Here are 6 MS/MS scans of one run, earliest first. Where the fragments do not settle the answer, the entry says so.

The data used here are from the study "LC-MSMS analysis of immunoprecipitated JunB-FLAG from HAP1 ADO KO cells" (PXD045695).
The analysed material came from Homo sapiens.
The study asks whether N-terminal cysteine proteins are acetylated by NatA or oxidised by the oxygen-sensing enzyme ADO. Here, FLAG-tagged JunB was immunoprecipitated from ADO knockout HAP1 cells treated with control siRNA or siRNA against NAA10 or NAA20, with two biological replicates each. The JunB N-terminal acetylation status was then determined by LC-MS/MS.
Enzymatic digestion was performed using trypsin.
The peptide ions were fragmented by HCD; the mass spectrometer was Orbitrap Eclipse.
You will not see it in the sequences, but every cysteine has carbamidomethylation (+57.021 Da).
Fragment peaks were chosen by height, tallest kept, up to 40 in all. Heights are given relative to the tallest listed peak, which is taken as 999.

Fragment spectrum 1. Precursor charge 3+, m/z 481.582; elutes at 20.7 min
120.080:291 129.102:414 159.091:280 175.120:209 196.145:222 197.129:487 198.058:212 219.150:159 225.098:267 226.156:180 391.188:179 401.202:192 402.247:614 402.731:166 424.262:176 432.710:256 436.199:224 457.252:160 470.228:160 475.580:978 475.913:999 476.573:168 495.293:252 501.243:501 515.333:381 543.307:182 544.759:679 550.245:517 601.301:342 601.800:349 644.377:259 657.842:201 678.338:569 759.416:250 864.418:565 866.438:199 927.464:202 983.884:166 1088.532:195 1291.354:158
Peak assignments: 475.913 -> parent-17(3+); 475.580 -> parent-18(3+); 544.759 -> y8(2+); 678.338 -> y5; 864.418 -> y6; 550.245 -> y4; 501.243 -> y7(2+); 601.800 -> y9(2+) isotope; 601.301 -> y9(2+); 159.091 -> imm(W); 225.098 -> internal SH; 432.710 -> y6(2+); 436.199 -> y3; 175.120 -> y1; 657.842 -> y10(2+); 401.202 -> y9(3+); 424.262 -> b4-18
Best hit: QIISHWKNCTR (0.99)
Mods: only the fixed ones
Neutral mass: 1441.724 Da
Residues the ladder does not order: C9-T10
Likely co-fragmented peptide: KPKAEEDEILNR (3+), giving 226.156 -> b2; 402.247 -> y3; 515.333 -> y4; 644.377 -> y5; 1088.532 -> y9

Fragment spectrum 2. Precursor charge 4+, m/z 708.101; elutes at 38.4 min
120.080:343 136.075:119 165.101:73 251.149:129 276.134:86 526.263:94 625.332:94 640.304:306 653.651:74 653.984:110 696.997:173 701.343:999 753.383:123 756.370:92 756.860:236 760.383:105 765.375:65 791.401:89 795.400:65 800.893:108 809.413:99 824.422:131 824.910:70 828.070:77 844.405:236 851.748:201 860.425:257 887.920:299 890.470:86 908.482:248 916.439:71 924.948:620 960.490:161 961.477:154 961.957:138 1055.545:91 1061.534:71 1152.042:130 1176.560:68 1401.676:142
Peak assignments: 701.343 -> y12(2+); 120.080 -> imm(F); 887.920 -> y16(2+); 908.482 -> b9; 756.860 -> y13-17(2+); 844.405 -> y15(2+); 960.490 -> y8; 1401.676 -> y12; 800.893 -> y14(2+); 809.413 -> b8; 625.332 -> b6; 756.370 -> b22(3+); 1055.545 -> b10; 791.401 -> b8-18; 890.470 -> b9-18; 1061.534 -> y9; 1176.560 -> y10; 765.375 -> y13(2+)
Best hit: LSLSHSPSVFSSAQPQDTPKATVCER (0.90)
Mods: only the fixed ones
Protein: Protein Shroom2 (SHROOM2, Q13796)
Neutral mass: 2828.375 Da
Residues the ladder does not order: L1-S6, P7-S8, P15-Q16, P19-T22, V23-R26

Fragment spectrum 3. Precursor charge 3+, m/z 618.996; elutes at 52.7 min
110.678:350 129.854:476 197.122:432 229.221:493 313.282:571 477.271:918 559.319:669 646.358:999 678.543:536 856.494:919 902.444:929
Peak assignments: 646.358 -> y6; 902.444 -> b8; 856.494 -> y8; 477.271 -> y9(2+); 559.319 -> y5
Best hit: GLDSMRELPPLSPSLSR (0.90)
Mods: none
Protein: Pleckstrin homology-like domain family B member 1 (PHLDB1, Q86UU1)
Neutral mass: 1853.966 Da
Residues the ladder does not order: G1-L8, P10-L11, P13-R17

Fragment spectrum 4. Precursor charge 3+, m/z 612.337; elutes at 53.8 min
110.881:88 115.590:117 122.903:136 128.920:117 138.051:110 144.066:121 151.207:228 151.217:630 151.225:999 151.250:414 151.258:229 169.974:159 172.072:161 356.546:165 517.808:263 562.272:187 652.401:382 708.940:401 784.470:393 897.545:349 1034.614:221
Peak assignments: 708.940 -> y13(2+); 784.470 -> y7; 652.401 -> y12(2+); 897.545 -> y8; 517.808 -> y9(2+); 1034.614 -> y9; 172.072 -> b2
Best hit: GNSCLVGLHIASPQLLR (0.90)
Mods: only the fixed ones
Protein: Zinc finger protein 839 (ZNF839, A8K0R7)
Neutral mass: 1833.989 Da
Residues the ladder does not order: G1-N2, S3-C4, V6-L8, A11-R17

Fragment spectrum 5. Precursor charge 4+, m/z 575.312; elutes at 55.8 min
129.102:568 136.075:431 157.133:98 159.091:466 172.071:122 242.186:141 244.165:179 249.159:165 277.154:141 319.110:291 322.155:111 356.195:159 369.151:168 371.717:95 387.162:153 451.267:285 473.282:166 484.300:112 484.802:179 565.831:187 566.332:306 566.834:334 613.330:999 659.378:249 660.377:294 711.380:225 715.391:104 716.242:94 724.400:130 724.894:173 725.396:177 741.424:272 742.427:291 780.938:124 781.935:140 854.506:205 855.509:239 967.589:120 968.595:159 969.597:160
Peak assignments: 159.091 -> imm(W); 136.075 -> imm(Y); 451.267 -> y3; 711.380 -> y5; 725.396 -> y11-18(2+) isotope; 724.894 -> y11-18(2+); 356.195 -> y5(2+); 157.133 -> a2
Best hit: AIKQLDYEWKVVNPYYLR (0.60)
Neutral mass: 2297.219 Da

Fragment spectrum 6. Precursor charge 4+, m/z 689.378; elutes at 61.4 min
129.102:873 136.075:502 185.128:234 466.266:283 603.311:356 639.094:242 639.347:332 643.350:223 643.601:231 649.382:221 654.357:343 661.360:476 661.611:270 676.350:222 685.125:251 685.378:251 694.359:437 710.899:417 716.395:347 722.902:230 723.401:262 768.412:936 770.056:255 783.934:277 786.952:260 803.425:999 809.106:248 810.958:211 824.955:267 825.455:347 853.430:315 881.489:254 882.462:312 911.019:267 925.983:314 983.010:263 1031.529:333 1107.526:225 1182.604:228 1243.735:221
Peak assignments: 803.425 -> y7; 768.412 -> b13-17(2+); 603.311 -> y5; 716.395 -> y6; 466.266 -> y8(2+); 723.401 -> y13(2+) isotope; 786.952 -> y14(2+); 685.378 -> parent-17(4+) isotope; 685.125 -> parent-17(4+); 185.128 -> b2; 643.601 -> y22(4+) isotope; 722.902 -> y13(2+); 1182.604 -> b10; 643.350 -> y22(4+)
Best hit: LAQQEKQEQVKIESLAKSLEDALR (0.90)
Mods: none
Protein: MICOS complex subunit MIC60 (IMMT, Q16891)
Neutral mass: 2753.483 Da
Residues the ladder does not order: L1-A2, Q3-V10, I12-A16, E20-R24